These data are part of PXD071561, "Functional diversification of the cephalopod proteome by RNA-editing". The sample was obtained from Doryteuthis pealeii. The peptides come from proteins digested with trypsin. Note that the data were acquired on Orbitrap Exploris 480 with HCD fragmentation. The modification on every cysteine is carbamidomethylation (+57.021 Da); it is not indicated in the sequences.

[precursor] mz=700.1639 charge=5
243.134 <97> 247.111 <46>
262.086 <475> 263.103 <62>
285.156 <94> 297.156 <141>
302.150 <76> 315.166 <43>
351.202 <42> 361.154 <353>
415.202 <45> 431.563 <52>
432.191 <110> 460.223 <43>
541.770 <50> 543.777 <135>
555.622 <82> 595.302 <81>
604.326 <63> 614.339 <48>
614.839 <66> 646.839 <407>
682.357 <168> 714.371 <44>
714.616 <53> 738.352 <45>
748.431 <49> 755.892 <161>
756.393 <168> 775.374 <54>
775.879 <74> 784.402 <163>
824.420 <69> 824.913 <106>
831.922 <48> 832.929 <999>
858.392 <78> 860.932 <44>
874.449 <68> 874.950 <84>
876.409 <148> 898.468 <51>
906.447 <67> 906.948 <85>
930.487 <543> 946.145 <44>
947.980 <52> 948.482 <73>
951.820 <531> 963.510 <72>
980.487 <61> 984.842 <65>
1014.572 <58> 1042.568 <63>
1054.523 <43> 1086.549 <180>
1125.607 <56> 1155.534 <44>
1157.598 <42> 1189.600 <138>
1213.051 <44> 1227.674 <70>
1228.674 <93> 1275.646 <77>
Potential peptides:
1) LAVNM[Oxidation]VPFPRLHFFM[Oxidation]PGFAPLTSRGSQQYR, 0.90
PTMs: oxidation on M5 and oxidation on M15
Formula: C161H242N44O40S2
Share of listed intensity explained: 52%
Bond coverage: 10 of 29
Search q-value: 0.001
Protein match: Tubulin beta chain (A4D0I1)
Location: 253-282
Residues whose order the peaks leave open: L1-M5, P7-F14, P20-L21, T22-R24, G25-R30
Ion assignments: 285.156 internal-AVN; 302.150 internal-PGF; 361.154 internal-VNM[Oxidation]; 431.563 y(11)+++; 432.191 internal-AVNM[Oxidation]; 460.223 internal-VNM[Oxidation]V; 541.770 y(9)++; 555.622 y(15)+++; 646.839 y(11)++; 682.357 y(12)++; 738.352 y(6)+; 755.892 y(13)++; 756.393 y(13)++ isotope; 784.402 y(14)++; 824.420 y(15)-NH3++; 832.929 y(15)++; 874.449 y(16)-CH4SO++; 874.950 parent++++; 906.447 y(16)++; 906.948 y(16)++ isotope; 951.820 y(24)+++; 984.842 y(25)+++; 1275.646 y(11)-NH3+